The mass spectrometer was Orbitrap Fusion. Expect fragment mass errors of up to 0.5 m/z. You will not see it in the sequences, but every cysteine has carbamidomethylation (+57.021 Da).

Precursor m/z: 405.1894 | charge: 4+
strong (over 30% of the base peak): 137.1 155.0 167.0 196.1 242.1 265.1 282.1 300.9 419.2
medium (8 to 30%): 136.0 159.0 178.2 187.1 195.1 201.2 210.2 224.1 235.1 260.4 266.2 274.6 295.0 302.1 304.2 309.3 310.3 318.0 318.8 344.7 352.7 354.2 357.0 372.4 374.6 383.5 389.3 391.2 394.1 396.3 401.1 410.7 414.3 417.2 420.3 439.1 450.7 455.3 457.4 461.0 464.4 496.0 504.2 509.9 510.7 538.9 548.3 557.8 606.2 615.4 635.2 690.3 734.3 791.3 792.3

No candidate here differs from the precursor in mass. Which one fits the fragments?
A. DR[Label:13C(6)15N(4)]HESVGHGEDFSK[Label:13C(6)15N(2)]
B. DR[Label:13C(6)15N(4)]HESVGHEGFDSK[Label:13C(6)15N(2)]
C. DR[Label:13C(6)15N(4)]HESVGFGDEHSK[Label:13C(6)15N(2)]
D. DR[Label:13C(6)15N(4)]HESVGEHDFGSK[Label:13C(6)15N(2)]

Answer A: DR[Label:13C(6)15N(4)]HESVGHGEDFSK[Label:13C(6)15N(2)]. Looking at matched b and y ions, we get 24 for A, 21 for B, 14 for C and 18 for D.

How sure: 99%
Explained peaks:
y1 +K[Label:13C(6)15N(2)]: 155.0
y2 +S: 242.1
y3 +F: 389.3
y4 +D: 504.2
y6 +GE: 690.3
y7^2 +H: 414.3
b2 +DR[Label:13C(6)15N(4)]: 282.1
b3 +H: 419.2
b3^2: 210.2
b4^2 +E: 274.6
b5 +S: 635.2
b6 +V: 734.3
b7 +G: 791.3
b7^2: 396.3
b10^2 +HGE: 557.8
b11^2 +D: 615.4
y1-18: 137.1
y2-18: 224.1
a3: 391.2
b7+i: 792.3